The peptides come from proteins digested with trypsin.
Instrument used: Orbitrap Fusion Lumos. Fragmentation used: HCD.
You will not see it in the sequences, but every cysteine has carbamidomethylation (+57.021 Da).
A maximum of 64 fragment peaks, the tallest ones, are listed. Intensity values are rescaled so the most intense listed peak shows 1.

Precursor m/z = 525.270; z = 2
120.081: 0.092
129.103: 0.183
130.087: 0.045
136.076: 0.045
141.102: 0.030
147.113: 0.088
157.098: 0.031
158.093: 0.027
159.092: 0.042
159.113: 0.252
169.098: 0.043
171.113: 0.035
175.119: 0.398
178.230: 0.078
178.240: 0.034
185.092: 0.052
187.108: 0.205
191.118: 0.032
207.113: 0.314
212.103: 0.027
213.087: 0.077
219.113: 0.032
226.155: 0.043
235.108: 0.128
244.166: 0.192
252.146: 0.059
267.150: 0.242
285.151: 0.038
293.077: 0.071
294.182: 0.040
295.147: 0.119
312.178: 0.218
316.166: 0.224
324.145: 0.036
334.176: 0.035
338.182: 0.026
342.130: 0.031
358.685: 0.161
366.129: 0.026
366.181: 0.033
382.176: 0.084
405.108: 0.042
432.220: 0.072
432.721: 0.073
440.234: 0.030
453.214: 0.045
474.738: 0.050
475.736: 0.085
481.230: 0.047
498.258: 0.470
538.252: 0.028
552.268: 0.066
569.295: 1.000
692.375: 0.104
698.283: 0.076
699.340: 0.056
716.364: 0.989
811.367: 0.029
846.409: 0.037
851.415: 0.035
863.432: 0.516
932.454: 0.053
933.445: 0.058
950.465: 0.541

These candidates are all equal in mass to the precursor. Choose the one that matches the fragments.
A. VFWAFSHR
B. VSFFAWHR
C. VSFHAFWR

It is B, VSFFAWHR. The counts of b and y ions that match are 4 for A, 13 for B and 9 for C.

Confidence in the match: very strong, 99%
Ion assignments: 120.08 [immonium F] | 158.09 [y1-NH3] | 159.09 [immonium W] | 159.11 [a2] | 169.10 [b2-H2O] | 175.12 [y1] | 187.11 [b2] | 191.12 [internal-FA-CO] | 207.11 [internal-SF-CO] | 219.11 [internal-FA] | 235.11 [internal-SF] | 267.15 [internal-FF-CO] | 285.15 [y4++] | 295.15 [internal-FF] | 312.18 [y2] | 316.17 [b3-H2O] | 324.15 [internal-WH] | 334.18 [b3] | 358.69 [y5++] | 366.18 [internal-FFA] | 382.18 [internal-SFF] | 432.22 [y6++] | 432.72 [y6++ iso1] | 453.21 [internal-SFFA] | 475.74 [y7++] | 481.23 [y3-NH3] | 498.26 [y3] | 552.27 [y4-NH3] | 569.30 [y4] | 699.34 [y5-NH3] | 716.36 [y5] | 846.41 [y6-NH3] | 863.43 [y6] | 932.45 [y7-H2O] | 933.45 [y7-NH3] | 950.47 [y7]